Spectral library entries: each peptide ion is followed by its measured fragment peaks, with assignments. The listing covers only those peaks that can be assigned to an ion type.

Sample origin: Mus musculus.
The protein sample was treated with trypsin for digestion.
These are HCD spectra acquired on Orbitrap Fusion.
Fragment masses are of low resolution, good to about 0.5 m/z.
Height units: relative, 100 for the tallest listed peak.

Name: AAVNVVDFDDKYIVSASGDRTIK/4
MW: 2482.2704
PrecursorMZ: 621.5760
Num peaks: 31
129.05 50 y1-H2O+
143.05 42 b2+
214.10 68 a3+
242.17 18 b3+
259.21 17 y4++
356.19 14 b4+
388.66 9 y7++
424.39 11 y8++
455.37 11 b5+
468.12 24 y9++
517.40 29 y4+
605.93 31 y16+++
644.08 35 y17+++
677.32 82 y18+++
710.28 41 y19+++
719.65 28 y13++
748.30 45 y20+++
776.58 33 y7+
834.62 22 y15++
845.61 10 b16-H2O++
847.50 14 y8+
908.24 40 y16++
934.50 37 y9+
935.48 25 y9+ M+1
965.73 92 y17++
1015.27 100 y18++
1033.55 20 y10+
1034.55 11 y10+ M+1
1146.66 11 y11+
1147.68 5 y11+ M+1
1309.77 10 y12+
Reliability: very high

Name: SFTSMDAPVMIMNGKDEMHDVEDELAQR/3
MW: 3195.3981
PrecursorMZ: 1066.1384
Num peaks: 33
175.11 6 y1+
207.08 19 a2+
235.07 16 b2+
318.19 7 b3-H2O+
336.14 5 b3+
374.21 6 y3+
405.21 9 b4-H2O+
423.21 4 b4+
487.21 4 y4+
536.16 3 b5-H2O+
606.35 4 y10++
616.38 11 y5+
669.40 4 b6+
722.28 5 b7-H2O+
731.32 4 y6+
736.57 5 y12++
740.26 6 b7+
819.78 11 y21+++
860.55 6 y7+
943.64 12 y16++
954.60 11 y25+++
959.46 7 y8+
988.43 12 y26+++
1009.21 21 y17++
1060.58 8 parent-H2O+++
1074.61 5 y9+
1131.28 18 y19++
1211.67 7 y10+
1229.33 100 y21++
1264.83 33 y22++
1322.40 33 y23++
1342.53 6 y11+
1387.74 9 y24++
Reliability: very high